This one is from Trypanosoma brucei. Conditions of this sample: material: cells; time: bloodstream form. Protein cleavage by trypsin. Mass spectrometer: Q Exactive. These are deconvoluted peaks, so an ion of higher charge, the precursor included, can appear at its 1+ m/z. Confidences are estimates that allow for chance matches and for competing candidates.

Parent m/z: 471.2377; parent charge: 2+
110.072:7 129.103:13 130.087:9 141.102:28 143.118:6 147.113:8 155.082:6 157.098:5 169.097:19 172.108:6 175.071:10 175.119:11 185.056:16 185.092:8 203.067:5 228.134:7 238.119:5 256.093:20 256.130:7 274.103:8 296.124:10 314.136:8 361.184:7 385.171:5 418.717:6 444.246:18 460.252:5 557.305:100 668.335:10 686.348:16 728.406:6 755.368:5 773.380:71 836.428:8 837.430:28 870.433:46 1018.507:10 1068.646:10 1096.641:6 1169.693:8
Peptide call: APSEPVGER
Confidence in the match: 99%
PTMs: none
Mass error: -0.6 ppm
Protein: RNA-binding protein (Tb06.26G9.840, Q587B0)
Position in protein: 269-277
Organism: Trypanosoma brucei
Observed mass: 940.461 Da
Labelled peaks: [(129.103, "int(VG-CO)"), (141.102, "a2+"), (157.098, "int(VG)"), (169.097, "b2+"), (175.119, "y1+"), (185.092, "int(PS)"), (228.134, "a3+"), (238.119, "b3-H2O+"), (256.130, "b3+"), (296.124, "int(PSE-H2O)"), (314.136, "int(PSE)"), (361.184, "y3+"), (385.171, "b4+"), (460.252, "y4+"), (557.305, "y5+"), (668.335, "y6-H2O+"), (686.348, "y6+"), (755.368, "y7-H2O+"), (773.380, "y7+"), (870.433, "y8+")]